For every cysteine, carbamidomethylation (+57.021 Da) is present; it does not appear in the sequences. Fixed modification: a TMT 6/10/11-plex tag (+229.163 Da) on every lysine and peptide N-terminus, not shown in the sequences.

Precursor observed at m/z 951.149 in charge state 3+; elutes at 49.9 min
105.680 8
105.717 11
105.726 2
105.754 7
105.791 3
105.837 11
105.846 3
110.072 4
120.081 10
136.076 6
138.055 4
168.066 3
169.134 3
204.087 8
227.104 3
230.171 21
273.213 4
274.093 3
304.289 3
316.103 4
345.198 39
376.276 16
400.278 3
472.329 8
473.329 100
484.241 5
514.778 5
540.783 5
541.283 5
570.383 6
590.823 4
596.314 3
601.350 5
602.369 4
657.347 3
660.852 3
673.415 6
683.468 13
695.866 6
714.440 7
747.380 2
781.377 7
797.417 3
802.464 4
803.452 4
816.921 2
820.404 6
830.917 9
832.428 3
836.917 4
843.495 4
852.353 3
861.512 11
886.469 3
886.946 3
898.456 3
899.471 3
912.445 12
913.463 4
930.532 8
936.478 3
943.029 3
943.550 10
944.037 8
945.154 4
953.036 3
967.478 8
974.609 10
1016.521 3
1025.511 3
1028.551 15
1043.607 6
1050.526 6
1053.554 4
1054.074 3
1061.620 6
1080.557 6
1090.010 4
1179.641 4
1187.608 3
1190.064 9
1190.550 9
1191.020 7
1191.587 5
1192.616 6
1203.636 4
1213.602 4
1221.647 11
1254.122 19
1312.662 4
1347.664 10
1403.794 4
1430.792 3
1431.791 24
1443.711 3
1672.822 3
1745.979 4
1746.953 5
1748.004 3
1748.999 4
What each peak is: -
Top candidate: no reliable match

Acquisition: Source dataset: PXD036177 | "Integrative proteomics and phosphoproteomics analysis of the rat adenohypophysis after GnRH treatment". The sample under study is from Rattus norvegicus. Sample details: material: adenohypophysis; multiplexed conditions: negative control and GnRH (gonadorelin) treated. Proteolysis was carried out with trypsin. MS2 spectra: HCD, acquired on Q Exactive HF.